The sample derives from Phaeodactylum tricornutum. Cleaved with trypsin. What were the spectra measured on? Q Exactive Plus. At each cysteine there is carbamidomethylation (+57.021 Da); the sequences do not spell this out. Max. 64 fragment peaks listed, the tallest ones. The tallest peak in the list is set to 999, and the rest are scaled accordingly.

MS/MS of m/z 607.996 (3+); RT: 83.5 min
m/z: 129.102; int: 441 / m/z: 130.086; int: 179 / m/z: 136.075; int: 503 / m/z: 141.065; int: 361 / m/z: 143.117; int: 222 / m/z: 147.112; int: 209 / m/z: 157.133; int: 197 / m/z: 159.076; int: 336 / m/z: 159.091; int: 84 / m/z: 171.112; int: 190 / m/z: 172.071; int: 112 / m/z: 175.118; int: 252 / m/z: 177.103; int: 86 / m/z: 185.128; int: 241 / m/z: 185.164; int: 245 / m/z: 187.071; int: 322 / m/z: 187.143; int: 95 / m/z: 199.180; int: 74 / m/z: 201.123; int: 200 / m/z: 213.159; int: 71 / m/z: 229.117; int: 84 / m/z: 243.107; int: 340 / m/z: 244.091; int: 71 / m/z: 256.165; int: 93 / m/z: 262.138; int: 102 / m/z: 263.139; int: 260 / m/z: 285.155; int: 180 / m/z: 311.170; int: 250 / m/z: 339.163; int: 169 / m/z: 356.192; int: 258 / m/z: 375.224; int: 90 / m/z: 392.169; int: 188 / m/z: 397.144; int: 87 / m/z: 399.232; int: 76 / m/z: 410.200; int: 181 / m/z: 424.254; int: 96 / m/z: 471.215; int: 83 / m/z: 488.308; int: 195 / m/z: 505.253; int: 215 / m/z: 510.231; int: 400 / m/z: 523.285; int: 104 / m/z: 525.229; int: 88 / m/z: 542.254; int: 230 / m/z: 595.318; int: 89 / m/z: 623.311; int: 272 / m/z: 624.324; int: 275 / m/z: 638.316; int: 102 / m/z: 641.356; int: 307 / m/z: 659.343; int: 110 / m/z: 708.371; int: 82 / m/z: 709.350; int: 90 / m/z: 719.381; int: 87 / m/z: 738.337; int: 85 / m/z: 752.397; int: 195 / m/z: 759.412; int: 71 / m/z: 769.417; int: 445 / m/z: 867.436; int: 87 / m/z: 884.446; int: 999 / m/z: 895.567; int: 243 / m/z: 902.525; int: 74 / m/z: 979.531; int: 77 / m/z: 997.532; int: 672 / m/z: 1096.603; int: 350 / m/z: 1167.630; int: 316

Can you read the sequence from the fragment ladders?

The precursor, m/z 607.996 with charge state 3+, has neutral mass 1820.966 Da.

Start at 19.018 (water plus a proton) and follow the y series from the C-terminus:
y1 147.112: +128.094 = K
y2 262.138: +115.026 = D
y3 375.224: +113.086 = L/I
y4 488.308: +113.084 = L/I
y5 641.356: +153.048 = H(+15.99)
y6 769.417: +128.061 = Q
y7 884.446: +115.029 = D
y8 997.532: +113.086 = L/I
y9 1096.603: +99.071 = V
y10 1167.630: +71.027 = A
Remainder from the last y ion to MH+: 654.34 = a gap that this step does not resolve

In the b series, reading runs from the N-terminus and begins at a proton (1.007):
b ion 187.071: +186.064 = perhaps W, or A + D, or E + G (order unknown)
b ion 471.215: +284.144 = perhaps F + H, or Q + R (order unknown)
b ion 542.254: +71.039 = A

Between the cleavages of b 542.254 and y 1167.630, by the precursor mass: 113.10 = L/I

That gives [186.064 Da][284.144 Da]ALAVLDQH[+15.9949]LLDK; these steps do not settle the rest. Read L as L or I.

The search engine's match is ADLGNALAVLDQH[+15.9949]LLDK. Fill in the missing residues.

186.064 = AD (calculated 186.064)
284.144 = LGN (calculated 284.148)
Its calculated mass is 1820.963 Da, and the precursor gives 1820.966.

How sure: highly likely
Marked peaks:
mz,ion
884.446,y7+
997.532,y8+
769.417,y6+
129.102,y1-H2O+
510.231,int(LDQH[+15.9949])
1096.603,y9+
243.107,int(GNA)
159.076,a2+
187.071,b2+
1167.630,y10+
641.356,y5+
624.324,y5-NH3+
356.192,int(LGNA)
185.164,int(VL-CO)
185.128,int(AL)
542.254,b6+
143.117,int(LG-CO)
147.112,y1+
201.123,int(DL-CO)
157.133,int(AL-CO)
752.397,y6-NH3+
488.308,y4+
171.112,int(LG)
285.155,int(LGN)
130.086,y1-NH3+
339.163,b4-H2O+
172.071,int(GN)
638.316,b7-NH3+
262.138,y2+
256.165,int(ALA)
709.350,b8-NH3+
375.224,y3+
525.229,b6-NH3+
397.144,int(DQH[+15.9949])
229.117,int(DL)
471.215,b5+
708.371,b8-H2O+
979.531,y8-H2O+
244.091,int(DQ)
213.159,int(VL)